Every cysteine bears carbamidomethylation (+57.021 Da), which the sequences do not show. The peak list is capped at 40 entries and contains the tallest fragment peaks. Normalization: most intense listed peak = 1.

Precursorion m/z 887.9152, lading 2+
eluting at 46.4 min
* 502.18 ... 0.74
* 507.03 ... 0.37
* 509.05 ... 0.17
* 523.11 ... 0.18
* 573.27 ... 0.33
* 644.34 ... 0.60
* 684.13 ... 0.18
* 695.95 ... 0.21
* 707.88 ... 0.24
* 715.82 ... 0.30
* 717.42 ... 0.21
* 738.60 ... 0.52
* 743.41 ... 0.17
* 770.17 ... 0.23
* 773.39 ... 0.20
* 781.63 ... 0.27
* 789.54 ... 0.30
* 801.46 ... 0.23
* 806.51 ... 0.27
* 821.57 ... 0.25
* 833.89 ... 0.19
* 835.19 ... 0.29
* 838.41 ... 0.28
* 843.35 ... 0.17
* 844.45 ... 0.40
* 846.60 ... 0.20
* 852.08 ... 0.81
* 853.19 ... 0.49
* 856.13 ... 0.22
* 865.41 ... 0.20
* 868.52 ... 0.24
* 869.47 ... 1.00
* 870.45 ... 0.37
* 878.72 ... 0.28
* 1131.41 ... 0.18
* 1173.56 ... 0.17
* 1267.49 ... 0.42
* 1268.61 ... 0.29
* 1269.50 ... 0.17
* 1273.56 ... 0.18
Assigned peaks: y4+ at 502.18 | y5+ +A at 573.27 | y6+ +A at 644.34 | y7+ +V at 743.41 | y8+ +T at 844.45 | y11+ +EEA at 1173.56 | b11+ at 1131.41 | b13+ +AA at 1273.56 | b8-NH3+ or y16-H2O++ at 843.35 | precursor-H2O++ at 878.72
Suggested sequence: APNFGDEEATVAAPTER (0.99)
Modifications: none
Theoretical neutral mass: 1773.8170 Da
Error: -0.6 ppm
Explained intensity: 26%
Observed mass: 1773.816 Da

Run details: The proteins were cleaved with trypsin. Fragmented by CID. Low-resolution MS/MS; allow 0.5 m/z on fragment masses.